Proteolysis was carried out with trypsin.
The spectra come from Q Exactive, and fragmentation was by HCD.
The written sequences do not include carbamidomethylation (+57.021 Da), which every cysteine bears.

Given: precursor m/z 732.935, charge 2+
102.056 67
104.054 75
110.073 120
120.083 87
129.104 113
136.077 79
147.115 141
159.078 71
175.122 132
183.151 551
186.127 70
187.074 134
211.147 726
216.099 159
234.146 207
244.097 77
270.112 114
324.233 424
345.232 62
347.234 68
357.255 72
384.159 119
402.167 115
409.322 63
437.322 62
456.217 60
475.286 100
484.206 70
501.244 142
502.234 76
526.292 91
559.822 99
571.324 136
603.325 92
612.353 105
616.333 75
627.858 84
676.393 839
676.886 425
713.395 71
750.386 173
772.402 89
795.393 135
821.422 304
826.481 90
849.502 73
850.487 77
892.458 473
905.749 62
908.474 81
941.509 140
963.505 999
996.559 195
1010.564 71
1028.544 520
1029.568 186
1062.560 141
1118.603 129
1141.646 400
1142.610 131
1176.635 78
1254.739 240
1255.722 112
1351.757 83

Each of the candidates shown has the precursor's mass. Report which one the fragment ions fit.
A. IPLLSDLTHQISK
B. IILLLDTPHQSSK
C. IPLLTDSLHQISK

IPLLSDLTHQISK, listed as A.

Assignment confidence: 99%
Peak assignments:
147.115: y_1
234.146: y_2
347.234: y_3
475.286: y_4
612.353: y_5
713.395: y_6
826.481: y_7
941.509: y_8
1028.544: y_9
1141.646: y_10
571.324: y_10^2+
1254.739: y_11
627.858: y_11^2+
1351.757: y_12
676.393: y_12^2+
211.147: b_2
324.233: b_3
437.322: b_4
1118.603: b_10
559.822: b_10^2+
129.104: y_1-H2O
183.151: a_2
409.322: a_4
526.292: PLLSD internal
110.073: immonium H
Looks chimeric with: DATNVAAAFEEAVR (2+), giving y_1 175.122, b_2 187.074, b_4 402.167, y_6 750.386, y_7 821.422, y_8 892.458, y_10 1062.560